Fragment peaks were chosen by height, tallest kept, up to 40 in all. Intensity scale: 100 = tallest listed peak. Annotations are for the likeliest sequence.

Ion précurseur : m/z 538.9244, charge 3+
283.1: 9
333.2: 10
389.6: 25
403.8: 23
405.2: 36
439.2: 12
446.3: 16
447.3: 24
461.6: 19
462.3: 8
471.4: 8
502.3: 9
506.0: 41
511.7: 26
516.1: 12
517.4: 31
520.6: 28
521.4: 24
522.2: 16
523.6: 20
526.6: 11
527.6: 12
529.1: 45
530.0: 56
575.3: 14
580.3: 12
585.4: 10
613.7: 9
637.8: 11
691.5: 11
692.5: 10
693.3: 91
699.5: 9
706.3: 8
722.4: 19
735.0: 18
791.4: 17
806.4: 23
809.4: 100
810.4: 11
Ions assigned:
- 446.3: y(4)
- 575.3: y(5)
- 722.4: y(6)
- 809.4: y(7)
- 405.2: y(7) 2+
- 580.3: b(5)
- 693.3: b(6)
- 806.4: b(7)
- 403.8: b(7) 2+
- 447.3: b(8) 2+
- 585.4: b(10) 2+
- 735.0: b(13) 2+
- 810.4: y(7) 13C
Interpretation: (cam)-GAHPC(cam)IISM(ox)EGLEK, low, 40%; else GAH(cam)PC(cam)IISM(ox)EGLEK, very low, 25%
These differ only in where the modification sits.
Observed mass: 1613.751 Da

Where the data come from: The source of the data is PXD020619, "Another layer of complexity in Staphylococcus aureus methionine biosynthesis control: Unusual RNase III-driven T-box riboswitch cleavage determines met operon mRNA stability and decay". Origin (species): Staphylococcus aureus subsp. aureus str. Newman. Conditions of this sample: strain: Newman; material: cells; medium: chemically defined medium without methionine; treatment: methionine addition after methionine deprivation; dose: 10 mM methionine; time: 60 min after methionine addition; method: Orbitrap Elite, label-free. Proteins were subjected to digestion with trypsin. Note that fragmentation was by CID. The fragment scans are low resolution (about ±0.5 m/z).